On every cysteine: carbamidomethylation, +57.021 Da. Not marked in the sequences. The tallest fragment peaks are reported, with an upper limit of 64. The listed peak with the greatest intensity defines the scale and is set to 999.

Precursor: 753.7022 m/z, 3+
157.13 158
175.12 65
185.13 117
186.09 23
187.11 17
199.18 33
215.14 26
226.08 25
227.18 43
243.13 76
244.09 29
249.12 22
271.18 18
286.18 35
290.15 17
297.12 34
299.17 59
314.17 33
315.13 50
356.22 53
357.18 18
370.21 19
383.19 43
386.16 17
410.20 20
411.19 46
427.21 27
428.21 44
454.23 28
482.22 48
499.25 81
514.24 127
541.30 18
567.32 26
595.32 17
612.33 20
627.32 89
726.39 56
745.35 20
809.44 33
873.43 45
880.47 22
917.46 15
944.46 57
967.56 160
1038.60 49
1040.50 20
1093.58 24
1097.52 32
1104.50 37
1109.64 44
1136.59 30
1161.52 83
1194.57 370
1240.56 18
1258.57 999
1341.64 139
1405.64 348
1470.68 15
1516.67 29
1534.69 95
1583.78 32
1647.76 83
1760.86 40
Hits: {"ALENALLEFPGCAM[Oxidation]VISHDR": "almost certain, 99%"}
Modifications: oxidation on M14
Elemental formula: C97H155N27O31S2
Theoretical neutral mass: 2258.0824 Da
Matched intensity: 85%
Order taken from the database: A1-L2
Ions assigned: y1 at 175.12, y2 at 290.15, y3 at 427.21, y4 at 514.24, y5 at 627.32, y6 at 726.39, y7 at 873.43, y8 at 944.46, y9 at 1104.50, y10 at 1161.52, y11 at 1258.57, y12 at 1405.64, y13 at 1534.69, y14 at 1647.76, y15 at 1760.86, b2 at 185.13, b3 at 314.17, b4 at 428.21, b5 at 499.25, b6 at 612.33, y8-CH4SO at 880.47, y9-CH4SO at 1040.50, y10-CH4SO at 1097.52, y11-CH4SO at 1194.57, y11-H2O at 1240.56, y12-CH4SO at 1341.64, y13-CH4SO at 1470.68, b4-H2O at 410.20, b4-NH3 at 411.19, b5-NH3 at 482.22, b6-NH3 at 595.32, b14-NH3 at 1516.67, a2 at 157.13, a3 at 286.18, NA internal at 186.09, LL-CO internal at 199.18, LE-CO internal at 215.14, EN-H2O internal at 226.08, LL internal at 227.18, LE internal at 243.13, EN internal at 244.09, NAL internal at 299.17, LLE internal at 356.22, LEN internal at 357.18

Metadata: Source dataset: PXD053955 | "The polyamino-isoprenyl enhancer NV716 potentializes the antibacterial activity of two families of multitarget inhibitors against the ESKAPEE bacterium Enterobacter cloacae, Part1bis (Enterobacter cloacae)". Origin (species): Enterobacter cloacae. The sample: strain: ATCC 23355; material: cell lysate; extract: streptavidin enrichment of click-labelled proteins. The proteins underwent trypsin digestion. Tandem mass spectra were obtained on Q Exactive Plus. Processing: isotope clusters collapsed and converted to charge 1; other peaks left as measured.